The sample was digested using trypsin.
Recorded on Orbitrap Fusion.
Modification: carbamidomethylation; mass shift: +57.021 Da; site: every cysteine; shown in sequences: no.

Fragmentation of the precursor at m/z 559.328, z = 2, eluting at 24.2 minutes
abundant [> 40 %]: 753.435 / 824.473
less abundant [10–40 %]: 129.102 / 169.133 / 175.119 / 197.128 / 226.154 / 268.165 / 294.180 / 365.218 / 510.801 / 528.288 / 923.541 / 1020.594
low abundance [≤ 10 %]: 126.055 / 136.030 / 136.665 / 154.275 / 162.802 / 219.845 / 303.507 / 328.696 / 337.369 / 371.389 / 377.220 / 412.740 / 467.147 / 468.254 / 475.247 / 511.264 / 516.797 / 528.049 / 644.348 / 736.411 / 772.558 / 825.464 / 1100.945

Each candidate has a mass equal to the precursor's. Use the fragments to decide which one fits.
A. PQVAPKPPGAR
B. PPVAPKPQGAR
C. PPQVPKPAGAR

Answer B: PPVAPKPQGAR.

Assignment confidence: 99%
Peak annotations: 175.12 -> y1, 528.29 -> y5, 328.70 -> y6(2+), 753.44 -> y7, 377.22 -> y7(2+), 824.47 -> y8, 412.74 -> y8(2+), 923.54 -> y9, 1020.59 -> y10, 510.80 -> y10(2+), 294.18 -> b3, 365.22 -> b4, 511.26 -> y5-NH3, 736.41 -> y7-NH3, 169.13 -> PV-CO internal, 197.13 -> PV internal, 226.15 -> PK internal, 268.17 -> PVA internal